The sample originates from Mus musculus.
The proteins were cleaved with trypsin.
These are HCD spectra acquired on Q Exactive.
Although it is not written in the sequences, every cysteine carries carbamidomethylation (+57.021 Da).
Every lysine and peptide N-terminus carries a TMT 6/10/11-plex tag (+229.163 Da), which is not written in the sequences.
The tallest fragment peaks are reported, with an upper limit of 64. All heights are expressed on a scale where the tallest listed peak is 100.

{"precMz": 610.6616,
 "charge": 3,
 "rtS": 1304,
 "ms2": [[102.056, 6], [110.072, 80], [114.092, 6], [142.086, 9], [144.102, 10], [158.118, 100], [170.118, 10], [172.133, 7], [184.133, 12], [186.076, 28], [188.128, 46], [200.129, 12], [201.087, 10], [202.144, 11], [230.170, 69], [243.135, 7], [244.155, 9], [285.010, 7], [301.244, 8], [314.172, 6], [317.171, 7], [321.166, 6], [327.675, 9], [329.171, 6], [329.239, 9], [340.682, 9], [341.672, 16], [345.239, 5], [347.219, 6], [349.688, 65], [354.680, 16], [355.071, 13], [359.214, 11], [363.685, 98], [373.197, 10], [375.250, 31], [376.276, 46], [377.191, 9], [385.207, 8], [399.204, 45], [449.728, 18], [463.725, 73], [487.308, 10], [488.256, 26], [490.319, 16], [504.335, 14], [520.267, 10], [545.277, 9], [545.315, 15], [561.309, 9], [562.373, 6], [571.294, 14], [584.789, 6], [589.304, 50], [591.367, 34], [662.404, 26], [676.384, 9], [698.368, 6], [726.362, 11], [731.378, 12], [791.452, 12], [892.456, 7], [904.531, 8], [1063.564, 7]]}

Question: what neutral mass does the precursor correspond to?
1828.963 Da; that is (m/z − 1.00728) times 3.

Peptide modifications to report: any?
Modifications to report: none.

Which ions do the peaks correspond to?
imm E (102.06), imm H (110.07), int. AE (201.09), intact tag (230.17), int. EL (243.14), y2-NH3²⁺ (244.16), int. AEL (314.17), b4-H2O²⁺ (354.68), b1 (359.21), b4²⁺ (363.69), y1 (376.28), b5²⁺ (399.20), b6²⁺ (463.73), y2-NH3 (487.31), b2 (488.26), y2 (504.34), b7²⁺ (520.27), a3 (561.31), b3-H2O (571.29), b8²⁺ (584.79), b3 (589.30), y3 (591.37), y4 (662.40), a4 (698.37), b4 (726.36), y5 (791.45), y6 (904.53)

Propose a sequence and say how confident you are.
EETHAELEASQK (high, 99%)

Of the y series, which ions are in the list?
y1, y2, y3, y4, y5 and y6.

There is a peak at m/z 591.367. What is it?
What appears at m/z 591.367 is y3, namely the last 3 residues (SQK), charge 1+.

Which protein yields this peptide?
Myosin-2 (Myh2, G3UW82), residues 1468 to 1479; the same sequence is also encoded elsewhere (other genes: 1).